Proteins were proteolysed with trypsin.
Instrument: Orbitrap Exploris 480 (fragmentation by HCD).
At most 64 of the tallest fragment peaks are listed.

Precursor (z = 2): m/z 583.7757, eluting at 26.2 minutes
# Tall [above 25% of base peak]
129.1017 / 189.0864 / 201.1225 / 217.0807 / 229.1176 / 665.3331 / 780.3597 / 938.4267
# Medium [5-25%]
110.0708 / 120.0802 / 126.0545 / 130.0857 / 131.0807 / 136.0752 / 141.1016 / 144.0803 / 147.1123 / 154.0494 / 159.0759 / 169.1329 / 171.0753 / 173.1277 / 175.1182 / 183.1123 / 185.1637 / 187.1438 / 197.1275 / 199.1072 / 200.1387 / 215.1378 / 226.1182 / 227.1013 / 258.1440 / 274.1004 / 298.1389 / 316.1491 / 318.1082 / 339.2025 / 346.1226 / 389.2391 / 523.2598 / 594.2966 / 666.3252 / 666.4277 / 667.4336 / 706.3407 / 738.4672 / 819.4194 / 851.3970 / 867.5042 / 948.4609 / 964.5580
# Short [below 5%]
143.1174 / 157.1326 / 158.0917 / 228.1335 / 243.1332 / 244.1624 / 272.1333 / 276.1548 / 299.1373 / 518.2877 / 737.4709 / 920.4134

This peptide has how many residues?
11 residues.

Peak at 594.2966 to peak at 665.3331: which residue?
The gap equals 71.0365 and corresponds to alanine (A), which has a residue mass of 71.0371.

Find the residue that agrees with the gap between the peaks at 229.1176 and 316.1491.
That is a gap of 87.0315, so it matches serine (S) (residue mass 87.0320).

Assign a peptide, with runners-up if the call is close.
DLSADAASFNR (secure)

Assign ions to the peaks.
175.1182 is y1; 523.2598 is y4; 594.2966 is y5; 665.3331 is y6; 780.3597 is y7; 851.3970 is y8; 938.4267 is y9; 229.1176 is b2; 316.1491 is b3; 158.0917 is y1-NH3; 272.1333 is y2-NH3; 920.4134 is y9-H2O; 298.1389 is b3-H2O; 201.1225 is a2; 131.0807 is int. SA-CO; 159.0759 is int. SA; 274.1004 is int. SAD; 120.0802 is immonium F